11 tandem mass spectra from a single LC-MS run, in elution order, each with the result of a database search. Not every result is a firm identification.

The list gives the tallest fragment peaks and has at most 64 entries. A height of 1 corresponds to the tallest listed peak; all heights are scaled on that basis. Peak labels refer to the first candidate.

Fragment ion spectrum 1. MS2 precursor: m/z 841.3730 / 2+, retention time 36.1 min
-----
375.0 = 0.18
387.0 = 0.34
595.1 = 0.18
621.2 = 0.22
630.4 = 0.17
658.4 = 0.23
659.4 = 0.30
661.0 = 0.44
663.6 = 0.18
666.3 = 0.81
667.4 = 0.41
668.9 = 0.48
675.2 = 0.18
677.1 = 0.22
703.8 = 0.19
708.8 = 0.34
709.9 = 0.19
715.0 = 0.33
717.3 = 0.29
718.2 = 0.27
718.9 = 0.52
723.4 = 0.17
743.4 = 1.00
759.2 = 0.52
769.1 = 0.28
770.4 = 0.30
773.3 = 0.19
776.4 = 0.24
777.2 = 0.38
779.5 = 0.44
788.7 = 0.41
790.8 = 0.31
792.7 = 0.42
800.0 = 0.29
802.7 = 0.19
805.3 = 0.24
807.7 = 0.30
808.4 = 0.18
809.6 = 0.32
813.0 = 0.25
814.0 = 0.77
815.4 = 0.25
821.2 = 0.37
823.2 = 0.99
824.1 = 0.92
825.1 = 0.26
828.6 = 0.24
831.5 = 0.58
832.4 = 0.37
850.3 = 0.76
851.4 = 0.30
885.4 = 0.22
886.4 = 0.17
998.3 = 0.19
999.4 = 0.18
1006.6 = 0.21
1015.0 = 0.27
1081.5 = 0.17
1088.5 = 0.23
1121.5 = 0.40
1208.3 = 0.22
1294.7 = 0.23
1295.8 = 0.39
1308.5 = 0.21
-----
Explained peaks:
ion	m/z
b3	375.0
b6-NH3	658.4
y6	666.3
y6 isotope	667.4
b6	675.2
y7	779.5
y8	850.3
y8 isotope	851.4
b9-NH3	885.4
y10	1006.6
Candidates, best first:
  C(cam)DVGENGVAIDSTDTK selected as M+1 (confidence 0.80)
  C(cam)DVGEN(deam)GVAIDSTDTK (confidence 0.05)
A deamidated peptide is hard to tell from a heavier isotope of the unmodified one.

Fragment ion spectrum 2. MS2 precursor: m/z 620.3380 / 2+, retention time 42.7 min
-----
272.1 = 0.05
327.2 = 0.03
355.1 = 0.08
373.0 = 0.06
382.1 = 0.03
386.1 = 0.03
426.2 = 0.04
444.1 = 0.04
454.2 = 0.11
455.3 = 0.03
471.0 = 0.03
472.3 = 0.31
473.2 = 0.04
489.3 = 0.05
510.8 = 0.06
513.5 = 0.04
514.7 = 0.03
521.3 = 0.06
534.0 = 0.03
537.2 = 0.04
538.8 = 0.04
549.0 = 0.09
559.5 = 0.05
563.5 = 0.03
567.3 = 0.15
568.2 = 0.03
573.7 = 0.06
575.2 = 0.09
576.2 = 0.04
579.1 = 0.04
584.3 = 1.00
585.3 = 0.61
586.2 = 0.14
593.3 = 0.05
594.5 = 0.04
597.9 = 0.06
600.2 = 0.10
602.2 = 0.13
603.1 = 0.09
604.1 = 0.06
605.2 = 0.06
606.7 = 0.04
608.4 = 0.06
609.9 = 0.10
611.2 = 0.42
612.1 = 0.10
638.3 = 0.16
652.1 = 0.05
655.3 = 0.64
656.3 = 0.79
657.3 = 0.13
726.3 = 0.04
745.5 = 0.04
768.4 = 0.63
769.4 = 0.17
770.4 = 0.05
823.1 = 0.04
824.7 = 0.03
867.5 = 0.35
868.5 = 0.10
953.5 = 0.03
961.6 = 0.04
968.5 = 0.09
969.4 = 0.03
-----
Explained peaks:
ion	m/z
y2	272.1
b4-H2O	355.1
a5	444.1
b5-H2O	454.2
b5	472.3
b5 isotope	473.2
b6-H2O or y5-NH3	567.3
y5	584.3
p-H2O 2+	611.2
b7-H2O or y6-NH3	638.3
y6	655.3
b7	656.3
b7 isotope	657.3
y7	768.4
y7 isotope	769.4
y8	867.5
y8 isotope	868.5
b10	968.5
b10 isotope	969.4
Candidates, best first:
  N(deam)GTVVLAPTNPR (confidence 0.95)
Modifications: deamidation on N1
Chemical formula: C53H90N16O18

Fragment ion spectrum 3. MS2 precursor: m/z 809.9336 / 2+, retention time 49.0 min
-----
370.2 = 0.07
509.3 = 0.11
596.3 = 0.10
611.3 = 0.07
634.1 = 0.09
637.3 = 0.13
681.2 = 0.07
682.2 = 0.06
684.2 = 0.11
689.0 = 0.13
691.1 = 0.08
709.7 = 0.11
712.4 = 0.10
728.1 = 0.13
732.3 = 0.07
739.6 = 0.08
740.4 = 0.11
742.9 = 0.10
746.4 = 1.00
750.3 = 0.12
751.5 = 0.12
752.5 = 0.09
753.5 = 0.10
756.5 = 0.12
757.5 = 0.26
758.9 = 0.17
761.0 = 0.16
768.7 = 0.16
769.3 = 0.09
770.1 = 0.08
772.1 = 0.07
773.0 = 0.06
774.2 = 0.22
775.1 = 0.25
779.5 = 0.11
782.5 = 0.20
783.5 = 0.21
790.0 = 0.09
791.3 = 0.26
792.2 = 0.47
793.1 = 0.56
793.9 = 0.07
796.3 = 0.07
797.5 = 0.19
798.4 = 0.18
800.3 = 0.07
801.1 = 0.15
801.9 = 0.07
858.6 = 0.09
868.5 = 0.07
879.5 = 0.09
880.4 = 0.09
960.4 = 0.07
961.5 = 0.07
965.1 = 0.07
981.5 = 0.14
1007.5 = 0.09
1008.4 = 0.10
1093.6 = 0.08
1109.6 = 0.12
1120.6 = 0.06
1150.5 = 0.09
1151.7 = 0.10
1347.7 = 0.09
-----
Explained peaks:
ion	m/z
b3	370.2
y4	509.3
b5	611.3
y5	637.3
y11 2+	689.0
y6-H2O	732.3
b6	739.6
y6	750.3
p-H2O 2+	800.3
b7	868.5
y7	879.5
b8	981.5
y8	1007.5
b9	1109.6
y9	1120.6
Candidates, best first:
  LQQQLQELQFQSK selected as M+1 (confidence 0.90)
Modifications: none
Chemical formula: C71H116N20O23

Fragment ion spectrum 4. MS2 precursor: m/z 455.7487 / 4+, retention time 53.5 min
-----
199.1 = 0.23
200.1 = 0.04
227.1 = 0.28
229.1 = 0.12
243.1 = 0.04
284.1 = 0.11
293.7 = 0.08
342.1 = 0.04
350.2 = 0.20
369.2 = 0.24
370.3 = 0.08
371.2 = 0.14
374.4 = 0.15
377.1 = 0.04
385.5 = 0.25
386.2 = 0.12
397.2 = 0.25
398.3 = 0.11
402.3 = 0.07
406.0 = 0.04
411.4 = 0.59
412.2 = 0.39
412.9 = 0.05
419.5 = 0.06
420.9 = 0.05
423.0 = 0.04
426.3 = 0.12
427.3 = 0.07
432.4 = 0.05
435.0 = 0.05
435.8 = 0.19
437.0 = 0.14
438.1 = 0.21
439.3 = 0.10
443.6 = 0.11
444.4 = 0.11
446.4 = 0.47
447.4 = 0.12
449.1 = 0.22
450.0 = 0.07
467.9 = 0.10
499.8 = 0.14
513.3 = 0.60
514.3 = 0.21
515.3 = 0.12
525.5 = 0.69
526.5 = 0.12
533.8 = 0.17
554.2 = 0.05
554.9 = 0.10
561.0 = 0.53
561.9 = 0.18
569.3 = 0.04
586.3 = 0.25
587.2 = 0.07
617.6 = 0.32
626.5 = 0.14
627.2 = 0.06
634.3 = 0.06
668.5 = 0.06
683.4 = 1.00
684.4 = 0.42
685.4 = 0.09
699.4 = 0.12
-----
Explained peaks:
ion	m/z
y7 2+	411.4
y11 3+	412.2
y8 2+	467.9
b10 2+	499.8
y9 2+	525.5
y10 2+	561.0
b6-NH3	569.3
b6	586.3
b6 isotope	587.2
y11 2+	617.6
b7	699.4
Candidates, best first:
  SAQDIALADLPTTHPIR selected as M+1 (confidence 0.99)
Modifications: none
Chemical formula: C79H131N23O26

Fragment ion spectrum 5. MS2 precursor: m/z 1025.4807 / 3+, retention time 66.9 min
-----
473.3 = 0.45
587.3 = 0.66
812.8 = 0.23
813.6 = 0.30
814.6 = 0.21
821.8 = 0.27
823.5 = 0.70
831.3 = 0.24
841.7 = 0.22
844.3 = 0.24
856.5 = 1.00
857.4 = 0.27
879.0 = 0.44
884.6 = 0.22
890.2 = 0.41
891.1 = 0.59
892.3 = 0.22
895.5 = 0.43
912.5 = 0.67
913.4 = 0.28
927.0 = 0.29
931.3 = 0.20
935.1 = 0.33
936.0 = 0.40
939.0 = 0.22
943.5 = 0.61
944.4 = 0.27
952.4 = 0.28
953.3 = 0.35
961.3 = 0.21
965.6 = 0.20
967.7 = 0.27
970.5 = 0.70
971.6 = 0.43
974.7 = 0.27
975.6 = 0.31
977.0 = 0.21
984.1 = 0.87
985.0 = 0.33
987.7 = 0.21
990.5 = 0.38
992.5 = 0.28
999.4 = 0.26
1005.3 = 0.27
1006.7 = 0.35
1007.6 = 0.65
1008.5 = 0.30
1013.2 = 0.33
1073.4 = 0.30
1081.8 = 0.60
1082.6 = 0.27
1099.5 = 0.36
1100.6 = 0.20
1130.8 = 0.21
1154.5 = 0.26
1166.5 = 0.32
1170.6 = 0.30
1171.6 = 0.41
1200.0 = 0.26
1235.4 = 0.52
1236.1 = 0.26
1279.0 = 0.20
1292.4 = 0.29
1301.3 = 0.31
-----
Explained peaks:
ion	m/z
y4	473.3
y5	587.3
y15 2+	831.3
y8	856.5
y8 isotope	857.4
b16 2+	879.0
b9	912.5
b9 isotope	913.4
b17-H2O 2+	943.5
y9	970.5
y9 isotope	971.6
b10-H2O	1007.6
y19 2+	1081.8
y10	1099.5
y10 isotope	1100.6
b11	1154.5
y21 2+	1166.5
y11	1170.6
b24 2+	1301.3
Candidates, best first:
  EALENNAAVLEEEENTFAENPTANPTQK selected as M+1 (confidence 0.90)
Modifications: none
Chemical formula: C129H201N35O52

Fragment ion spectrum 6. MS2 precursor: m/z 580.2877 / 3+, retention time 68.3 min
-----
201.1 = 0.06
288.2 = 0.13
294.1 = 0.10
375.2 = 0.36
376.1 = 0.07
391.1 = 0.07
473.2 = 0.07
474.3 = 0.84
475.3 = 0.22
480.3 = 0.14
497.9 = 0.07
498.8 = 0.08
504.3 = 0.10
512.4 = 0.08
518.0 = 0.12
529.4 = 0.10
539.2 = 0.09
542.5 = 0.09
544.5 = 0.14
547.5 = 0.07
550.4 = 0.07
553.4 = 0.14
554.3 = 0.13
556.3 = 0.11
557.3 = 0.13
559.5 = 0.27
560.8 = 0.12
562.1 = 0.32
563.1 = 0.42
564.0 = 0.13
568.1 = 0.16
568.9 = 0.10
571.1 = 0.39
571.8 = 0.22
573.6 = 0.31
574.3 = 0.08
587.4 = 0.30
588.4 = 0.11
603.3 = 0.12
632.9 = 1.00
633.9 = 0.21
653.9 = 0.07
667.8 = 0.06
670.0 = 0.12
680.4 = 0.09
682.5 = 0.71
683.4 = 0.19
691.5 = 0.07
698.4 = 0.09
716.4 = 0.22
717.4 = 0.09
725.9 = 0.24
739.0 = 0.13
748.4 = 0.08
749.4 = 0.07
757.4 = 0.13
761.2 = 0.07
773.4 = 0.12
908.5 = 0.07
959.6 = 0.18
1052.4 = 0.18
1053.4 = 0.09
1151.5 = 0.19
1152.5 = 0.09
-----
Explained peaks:
ion	m/z
y2	288.2
y3	375.2
y3 isotope	376.1
y4	474.3
y4 isotope	475.3
y9-H2O 2+	480.3
p-H2O 3+	574.3
y5	587.4
y5 isotope	588.4
b12 2+	632.9
b13 2+	682.5
y12 2+	698.4
b14 2+	725.9
b7	761.2
b15-H2O 2+	773.4
b8	908.5
y9-H2O	959.6
b10	1052.4
b10 isotope	1053.4
b11	1151.5
b11 isotope	1152.5
Candidates, best first:
  AAEAC(cam)EEFSGVLVSLR selected as M+1 (confidence 0.98)
Modifications: carbamidomethylation on C5
Chemical formula: C74H120N20O26S

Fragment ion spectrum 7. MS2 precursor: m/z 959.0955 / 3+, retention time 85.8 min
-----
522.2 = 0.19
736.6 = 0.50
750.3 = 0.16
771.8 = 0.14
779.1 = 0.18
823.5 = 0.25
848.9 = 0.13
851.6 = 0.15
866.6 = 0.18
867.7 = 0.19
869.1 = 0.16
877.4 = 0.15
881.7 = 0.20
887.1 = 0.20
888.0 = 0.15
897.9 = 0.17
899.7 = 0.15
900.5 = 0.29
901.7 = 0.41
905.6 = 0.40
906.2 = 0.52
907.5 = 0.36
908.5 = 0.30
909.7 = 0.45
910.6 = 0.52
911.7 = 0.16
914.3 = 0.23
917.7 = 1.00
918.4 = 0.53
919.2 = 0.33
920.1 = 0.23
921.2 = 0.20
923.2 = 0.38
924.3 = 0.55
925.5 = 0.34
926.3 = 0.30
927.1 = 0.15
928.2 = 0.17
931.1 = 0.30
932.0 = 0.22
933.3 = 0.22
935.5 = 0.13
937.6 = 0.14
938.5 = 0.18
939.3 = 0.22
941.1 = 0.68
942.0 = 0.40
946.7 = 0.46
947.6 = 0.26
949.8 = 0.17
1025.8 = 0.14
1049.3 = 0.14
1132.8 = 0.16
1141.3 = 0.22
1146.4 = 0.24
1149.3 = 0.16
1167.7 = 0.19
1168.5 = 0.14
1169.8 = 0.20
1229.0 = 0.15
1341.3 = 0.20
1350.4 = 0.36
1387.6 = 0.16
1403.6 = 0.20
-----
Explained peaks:
ion	m/z
y7	823.5
y15 2+	866.6
y8	910.6
y8 isotope	911.7
b19 2+	1025.8
y21 2+	1132.8
y25 2+	1387.6
Candidates, best first:
  VSC(cam)YVSDDGSAMLTFESLSETAEFAR selected as M+3 (confidence 0.80)

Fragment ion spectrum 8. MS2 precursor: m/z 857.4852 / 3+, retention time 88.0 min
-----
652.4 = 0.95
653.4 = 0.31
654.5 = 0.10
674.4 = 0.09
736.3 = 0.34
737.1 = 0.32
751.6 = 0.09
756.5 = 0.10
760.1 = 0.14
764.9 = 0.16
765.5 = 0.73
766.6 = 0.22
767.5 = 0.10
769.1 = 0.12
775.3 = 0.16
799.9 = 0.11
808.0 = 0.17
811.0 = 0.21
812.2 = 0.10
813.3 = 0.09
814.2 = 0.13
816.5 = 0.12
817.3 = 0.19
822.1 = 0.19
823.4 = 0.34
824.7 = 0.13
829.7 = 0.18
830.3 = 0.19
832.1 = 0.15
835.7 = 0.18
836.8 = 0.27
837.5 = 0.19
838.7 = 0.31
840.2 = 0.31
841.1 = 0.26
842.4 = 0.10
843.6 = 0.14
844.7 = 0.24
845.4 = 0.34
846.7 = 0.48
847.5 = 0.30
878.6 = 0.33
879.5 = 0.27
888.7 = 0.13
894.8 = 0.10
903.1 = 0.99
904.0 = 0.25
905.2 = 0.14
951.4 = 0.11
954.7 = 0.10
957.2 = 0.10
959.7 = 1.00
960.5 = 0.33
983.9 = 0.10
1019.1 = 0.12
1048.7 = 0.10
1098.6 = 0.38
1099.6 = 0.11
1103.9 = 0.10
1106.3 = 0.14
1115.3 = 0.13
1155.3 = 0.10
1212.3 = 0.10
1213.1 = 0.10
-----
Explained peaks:
ion	m/z
y6	652.4
y6 isotope	653.4
b15 2+	736.3
b16 2+	764.9
y7	765.5
y7 isotope	766.6
y16 2+	835.7
b17 2+	846.7
y8	878.6
b18 2+	903.1
b19 2+	959.7
y10	1098.6
y10 isotope	1099.6
b22 2+	1106.3
b24 2+	1212.3
Candidates, best first:
  VAGVAFQNLSGAENIGYIIPVPVIK selected as M+1 (confidence 0.90)
Modifications: none
Chemical formula: C120H193N29O33

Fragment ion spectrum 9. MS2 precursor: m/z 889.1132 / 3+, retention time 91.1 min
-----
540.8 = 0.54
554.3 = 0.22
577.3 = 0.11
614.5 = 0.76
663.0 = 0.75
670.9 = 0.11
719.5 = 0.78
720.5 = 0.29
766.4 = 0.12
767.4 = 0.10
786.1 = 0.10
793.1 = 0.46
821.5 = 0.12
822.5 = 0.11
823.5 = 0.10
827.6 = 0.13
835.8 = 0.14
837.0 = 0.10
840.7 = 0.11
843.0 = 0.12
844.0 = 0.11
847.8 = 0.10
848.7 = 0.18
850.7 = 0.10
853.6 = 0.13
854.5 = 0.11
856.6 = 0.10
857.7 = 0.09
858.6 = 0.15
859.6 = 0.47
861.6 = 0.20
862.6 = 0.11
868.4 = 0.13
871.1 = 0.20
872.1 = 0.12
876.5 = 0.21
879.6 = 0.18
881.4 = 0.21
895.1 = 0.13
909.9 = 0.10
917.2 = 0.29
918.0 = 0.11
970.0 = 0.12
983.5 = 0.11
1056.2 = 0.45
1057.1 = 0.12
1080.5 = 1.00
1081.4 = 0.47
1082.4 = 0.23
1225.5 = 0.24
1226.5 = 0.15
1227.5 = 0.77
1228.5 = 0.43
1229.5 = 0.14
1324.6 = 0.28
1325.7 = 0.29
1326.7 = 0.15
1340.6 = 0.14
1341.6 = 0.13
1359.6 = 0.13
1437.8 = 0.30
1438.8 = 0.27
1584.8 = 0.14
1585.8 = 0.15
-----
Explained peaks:
ion	m/z
y9 2+	540.8
b5	554.3
y5	577.3
y10 2+	614.5
b12 2+	663.0
y11 2+	670.9
b13 2+	719.5
b7	766.4
y13 2+	786.1
b14 2+	793.1
y8	983.5
y18 2+	1056.2
y9	1080.5
y9 isotope	1081.4
b11	1225.5
b11 isotope	1226.5
y10	1227.5
y10 isotope	1228.5
b12	1324.6
b12 isotope	1325.7
y11	1340.6
y11 isotope	1341.6
b13	1437.8
b13 isotope	1438.8
b14	1584.8
b14 isotope	1585.8
Candidates, best first:
  LLLDVPDNVDMVIFPNYESSVER selected as M+1 (confidence 0.90)
Modifications: none
Chemical formula: C119H186N28O39S

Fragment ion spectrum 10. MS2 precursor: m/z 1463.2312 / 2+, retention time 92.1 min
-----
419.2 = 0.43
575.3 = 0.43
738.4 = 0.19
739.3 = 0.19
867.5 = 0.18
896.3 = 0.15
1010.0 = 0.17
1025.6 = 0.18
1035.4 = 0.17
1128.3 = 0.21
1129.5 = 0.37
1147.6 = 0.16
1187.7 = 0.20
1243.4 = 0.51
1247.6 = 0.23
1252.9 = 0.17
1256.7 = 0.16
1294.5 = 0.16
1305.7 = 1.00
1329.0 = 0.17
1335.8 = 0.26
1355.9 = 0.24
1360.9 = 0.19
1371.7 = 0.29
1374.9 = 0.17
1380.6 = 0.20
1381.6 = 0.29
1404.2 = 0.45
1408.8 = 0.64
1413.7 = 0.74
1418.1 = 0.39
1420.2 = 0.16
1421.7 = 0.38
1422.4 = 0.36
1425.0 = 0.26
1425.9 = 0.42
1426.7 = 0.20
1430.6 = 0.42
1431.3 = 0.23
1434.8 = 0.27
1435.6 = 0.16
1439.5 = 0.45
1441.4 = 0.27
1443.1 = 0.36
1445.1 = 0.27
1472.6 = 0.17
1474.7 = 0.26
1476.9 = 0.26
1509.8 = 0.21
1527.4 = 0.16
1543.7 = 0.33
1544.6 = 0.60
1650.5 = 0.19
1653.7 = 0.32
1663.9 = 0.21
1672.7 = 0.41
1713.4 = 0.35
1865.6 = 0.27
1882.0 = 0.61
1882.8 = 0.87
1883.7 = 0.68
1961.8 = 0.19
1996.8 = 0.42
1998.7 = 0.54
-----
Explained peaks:
ion	m/z
y3	419.2
y5	575.3
y6	738.4
y7	867.5
b9-NH3	1025.6
y10	1128.3
y11	1243.4
b11	1252.9
y23 2+	1305.7
y12	1371.7
b12	1380.6
b13-NH3	1434.8
y13	1472.6
y14	1543.7
b15-NH3	1663.9
y17	1882.0
b17	1882.8
b17 isotope	1883.7
Candidates, best first:
  SLLVWDLTNPIQATQDSSSEYGVPFR selected as M+2 (confidence 0.65)
  SLLVWDLTNPIQ(deam)ATQDSSSEYGVPFR selected as M+1 (confidence 0.25)
  SLLVWDLTN(deam)PIQATQDSSSEYGVPFR selected as M+1 (confidence 0.05)
A deamidated peptide is hard to tell from a heavier isotope of the unmodified one.

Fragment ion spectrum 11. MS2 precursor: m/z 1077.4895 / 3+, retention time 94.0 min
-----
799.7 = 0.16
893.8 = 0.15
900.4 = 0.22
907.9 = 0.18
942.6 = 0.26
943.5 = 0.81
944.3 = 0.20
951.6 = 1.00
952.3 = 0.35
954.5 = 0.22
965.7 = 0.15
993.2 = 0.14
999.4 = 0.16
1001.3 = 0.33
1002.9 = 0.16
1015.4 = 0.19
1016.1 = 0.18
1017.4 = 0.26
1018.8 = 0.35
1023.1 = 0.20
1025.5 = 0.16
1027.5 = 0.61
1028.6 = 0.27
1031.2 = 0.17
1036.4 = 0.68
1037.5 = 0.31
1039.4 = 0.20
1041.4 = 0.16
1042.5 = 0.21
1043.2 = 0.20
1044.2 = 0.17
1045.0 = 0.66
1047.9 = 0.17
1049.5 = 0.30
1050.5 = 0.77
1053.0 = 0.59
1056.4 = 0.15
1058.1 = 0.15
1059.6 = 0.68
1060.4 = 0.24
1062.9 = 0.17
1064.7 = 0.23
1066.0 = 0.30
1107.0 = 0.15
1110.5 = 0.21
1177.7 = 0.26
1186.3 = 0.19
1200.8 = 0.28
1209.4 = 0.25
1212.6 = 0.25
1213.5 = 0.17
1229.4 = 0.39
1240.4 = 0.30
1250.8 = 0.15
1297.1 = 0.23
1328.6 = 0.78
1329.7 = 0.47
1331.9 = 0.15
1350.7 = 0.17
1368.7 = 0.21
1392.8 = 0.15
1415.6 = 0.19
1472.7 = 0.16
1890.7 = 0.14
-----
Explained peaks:
ion	m/z
y17 2+	907.9
y18-H2O 2+	942.6
y18 2+	951.6
y19 2+	1001.3
y20 2+	1036.4
b12	1229.4
b24 2+	1240.4
b25 2+	1297.1
b13	1328.6
b13 isotope	1329.7
b14	1415.6
Candidates, best first:
  EVEDSELADVAAVSAGNNYEIGNMIADAM(ox)SK selected as M+1 (confidence 0.45)
  EVEDSELADVAAVSAGNNYEIGNM(ox)IADAMSK selected as M+1 (confidence 0.10)
Same sequence; the site is what is uncertain.

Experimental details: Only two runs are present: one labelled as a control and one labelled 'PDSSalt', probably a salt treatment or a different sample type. The sample was digested using trypsin. Ion dissociation was performed by CID. Fragment masses are of low resolution, good to about 0.5 m/z.